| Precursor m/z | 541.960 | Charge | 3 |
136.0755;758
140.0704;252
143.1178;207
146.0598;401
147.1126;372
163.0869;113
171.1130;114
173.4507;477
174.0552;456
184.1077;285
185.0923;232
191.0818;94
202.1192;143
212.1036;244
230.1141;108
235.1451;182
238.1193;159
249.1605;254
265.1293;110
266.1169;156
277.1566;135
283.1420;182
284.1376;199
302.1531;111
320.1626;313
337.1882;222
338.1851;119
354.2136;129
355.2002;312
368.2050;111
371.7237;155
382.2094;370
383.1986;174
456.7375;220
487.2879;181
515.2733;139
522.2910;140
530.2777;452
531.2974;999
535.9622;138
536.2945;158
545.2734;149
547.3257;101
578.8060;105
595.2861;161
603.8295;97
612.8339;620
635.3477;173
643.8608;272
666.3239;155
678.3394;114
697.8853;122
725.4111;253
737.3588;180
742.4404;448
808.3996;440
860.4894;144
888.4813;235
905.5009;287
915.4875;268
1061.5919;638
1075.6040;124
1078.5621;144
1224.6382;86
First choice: QTAVYPNRFPLW[Trp->Kynurenin]K (strong, 90%)
Mods: oxidation to kynurenine on W12
Monoisotopic mass: 1622.8569 Da
Share of listed intensity explained: 48%
Backbone bonds with an ion: 6 of 12
Protein: glycerophosphodiester phosphodiesterase (glpQ, D5REY0)
Observed mass: 1622.858 Da
Peaks accounted for:
136.0755;758 "Imm-Y"
140.0704;252 "unassigned"
143.1178;207 "AV-CO internal"
146.0598;401 "unassigned"
147.1126;372 "y1"
163.0869;113 "unassigned"
171.1130;114 "AV internal"
173.4507;477 "unassigned"
174.0552;456 "unassigned"
184.1077;285 "unassigned"
185.0923;232 "unassigned"
191.0818;94 "unassigned"
202.1192;143 "a2"
212.1036;244 "b2-H2O"
230.1141;108 "b2"
235.1451;182 "unassigned"
238.1193;159 "unassigned"
249.1605;254 "unassigned"
265.1293;110 "unassigned"
266.1169;156 "unassigned"
277.1566;135 "unassigned"
283.1420;182 "b3-H2O"
284.1376;199 "unassigned"
302.1531;111 "unassigned"
320.1626;313 "y2-NH3"
337.1882;222 "y2"
338.1851;119 "unassigned"
354.2136;129 "unassigned"
355.2002;312 "unassigned"
368.2050;111 "PNR internal"
371.7237;155 "unassigned"
382.2094;370 "b4-H2O"
383.1986;174 "unassigned"
456.7375;220 "b8-H2O(2+)"
487.2879;181 "unassigned"
515.2733;139 "PNRF internal"
522.2910;140 "unassigned"
530.2777;452 "b9-H2O(2+)"
531.2974;999 "y8(2+)"
535.9622;138 "precursor-H2O(3+)"
536.2945;158 "precursor-H2O(3+) M+1"
545.2734;149 "b5-H2O"
547.3257;101 "y4"
578.8060;105 "b10-H2O(2+)"
595.2861;161 "unassigned"
603.8295;97 "unassigned"
612.8339;620 "y9(2+)"
635.3477;173 "b11-H2O(2+)"
643.8608;272 "unassigned"
666.3239;155 "unassigned"
678.3394;114 "unassigned"
697.8853;122 "y11(2+)"
725.4111;253 "PNRFPL internal"
737.3588;180 "unassigned"
742.4404;448 "unassigned"
808.3996;440 "unassigned"
860.4894;144 "unassigned"
888.4813;235 "unassigned"
905.5009;287 "unassigned"
915.4875;268 "unassigned"
1061.5919;638 "y8"
1075.6040;124 "unassigned"
1078.5621;144 "unassigned"
1224.6382;86 "unassigned"

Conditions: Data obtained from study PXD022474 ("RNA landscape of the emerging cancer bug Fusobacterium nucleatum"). The sample was obtained from Fusobacterium nucleatum subsp. nucleatum ATCC 23726. Experimental condition: strain: ATCC 23726. The protease here was trypsin. The fragmentation method was HCD, and the measurements were made on Orbitrap Fusion.